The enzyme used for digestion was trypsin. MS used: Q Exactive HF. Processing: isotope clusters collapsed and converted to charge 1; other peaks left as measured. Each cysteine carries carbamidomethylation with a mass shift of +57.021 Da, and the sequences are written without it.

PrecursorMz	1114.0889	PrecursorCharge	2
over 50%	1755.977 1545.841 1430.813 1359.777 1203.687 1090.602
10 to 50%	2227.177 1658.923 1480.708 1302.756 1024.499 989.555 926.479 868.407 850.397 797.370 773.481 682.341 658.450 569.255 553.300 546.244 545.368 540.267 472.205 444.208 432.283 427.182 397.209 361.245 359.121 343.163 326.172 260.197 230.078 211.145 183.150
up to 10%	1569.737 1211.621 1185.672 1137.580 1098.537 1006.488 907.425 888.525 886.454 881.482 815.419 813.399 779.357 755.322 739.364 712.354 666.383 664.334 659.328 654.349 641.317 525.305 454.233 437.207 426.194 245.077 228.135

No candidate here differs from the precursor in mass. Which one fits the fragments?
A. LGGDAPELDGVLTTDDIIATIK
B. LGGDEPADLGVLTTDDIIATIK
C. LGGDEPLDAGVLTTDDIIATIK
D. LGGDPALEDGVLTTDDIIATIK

Choice C (LGGDEPLDAGVLTTDDIIATIK). Ion types: b and y; matched: 17 for A, 22 for B, 25 for C and 17 for D.

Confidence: near certain, 99%
Peak assignments: int. PL-CO 183.150, int. PL 211.145, b3 228.135, int. GGD 230.078, int. DE 245.077, y2 260.197, int. PLD 326.172, b4 343.163, int. GGDE 359.121, y3 361.245, int. PLDA 397.209, y4 432.283, a5 444.208, int. PLDAG 454.233, b5 472.205, y5 545.368, int. PLDAGV 553.300, b6 569.255, a7 654.349, y6 658.450, b7-H2O 664.334, b7 682.341, y7 773.481, b8-H2O 779.357, b8 797.370, b9-H2O 850.397, b9 868.407, b10-H2O 907.425, y9 989.555, b11-H2O 1006.488, b11 1024.499, y10 1090.602, b12 1137.580, y11-H2O 1185.672, y11 1203.687, y12 1302.756, y13 1359.777, y14 1430.813, y15 1545.841, b16 1569.737, y16 1658.923, y17 1755.977, prec 2227.177